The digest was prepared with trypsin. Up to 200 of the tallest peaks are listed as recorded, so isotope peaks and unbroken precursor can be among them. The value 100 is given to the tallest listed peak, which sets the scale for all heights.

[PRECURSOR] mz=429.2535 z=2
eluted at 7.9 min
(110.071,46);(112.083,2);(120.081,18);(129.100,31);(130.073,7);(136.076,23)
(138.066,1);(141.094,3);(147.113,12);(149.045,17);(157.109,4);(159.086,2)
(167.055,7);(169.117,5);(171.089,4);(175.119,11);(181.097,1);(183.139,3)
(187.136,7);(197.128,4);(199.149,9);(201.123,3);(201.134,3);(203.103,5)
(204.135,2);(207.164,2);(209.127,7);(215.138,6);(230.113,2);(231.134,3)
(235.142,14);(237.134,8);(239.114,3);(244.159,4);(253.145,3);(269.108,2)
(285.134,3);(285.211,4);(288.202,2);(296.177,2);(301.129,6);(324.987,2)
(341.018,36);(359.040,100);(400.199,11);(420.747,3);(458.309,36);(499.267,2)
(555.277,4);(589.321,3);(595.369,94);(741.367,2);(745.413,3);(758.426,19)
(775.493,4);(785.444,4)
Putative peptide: VYHVALR
Conf.: 98%
Other possibilities: nothing close
Modifications: none; Formula: C40H64N12O9; Intensity explained: 44%; Backbone bonds with an ion: 6 of 6; Precursor neutral mass: 856.492 Da; Peptide ends: one end was not made by the enzyme; Residues whose order the peaks leave open: none
Marked peaks:
175.119,y1 +R
288.202,y2 +L
458.309,y4 +VA
595.369,y5 +H
758.426,y6 +Y
400.199,b3 +VYH
499.267,b4 +V
157.109,y1-H2O
235.142,a2
237.134,internal-HV
301.129,internal-YH
110.071,Imm-H
136.076,Imm-Y